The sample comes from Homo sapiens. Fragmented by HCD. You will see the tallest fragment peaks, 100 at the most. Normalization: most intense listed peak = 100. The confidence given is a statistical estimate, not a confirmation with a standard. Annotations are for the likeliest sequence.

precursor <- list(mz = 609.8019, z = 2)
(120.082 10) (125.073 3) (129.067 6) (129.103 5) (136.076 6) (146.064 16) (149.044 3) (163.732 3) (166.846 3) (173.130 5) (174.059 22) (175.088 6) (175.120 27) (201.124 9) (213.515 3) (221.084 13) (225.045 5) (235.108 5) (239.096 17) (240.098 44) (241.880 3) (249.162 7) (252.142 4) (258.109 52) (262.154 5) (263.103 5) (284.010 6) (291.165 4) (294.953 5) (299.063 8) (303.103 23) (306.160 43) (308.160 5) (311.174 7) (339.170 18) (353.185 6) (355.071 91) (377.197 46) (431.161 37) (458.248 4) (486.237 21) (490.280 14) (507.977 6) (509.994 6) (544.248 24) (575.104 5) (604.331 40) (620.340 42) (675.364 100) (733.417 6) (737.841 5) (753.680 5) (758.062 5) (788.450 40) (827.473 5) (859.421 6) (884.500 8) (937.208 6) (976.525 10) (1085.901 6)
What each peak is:
146.064	a1
174.059	b1
175.120	y1
240.098	EQ-H2O internal
258.109	EQ internal
303.103	b2
306.160	y2
377.197	y3
431.161	b3
490.280	y4
544.248	b4
604.331	y5
675.364	y6
788.450	y7
Putative peptide: [Acetyl]-MEQLANIAMR
Estimated confidence: 50%
Runners-up: [Acetyl]-MEQLANLAMR, probability 50%
Measured neutral mass: 1217.589 Da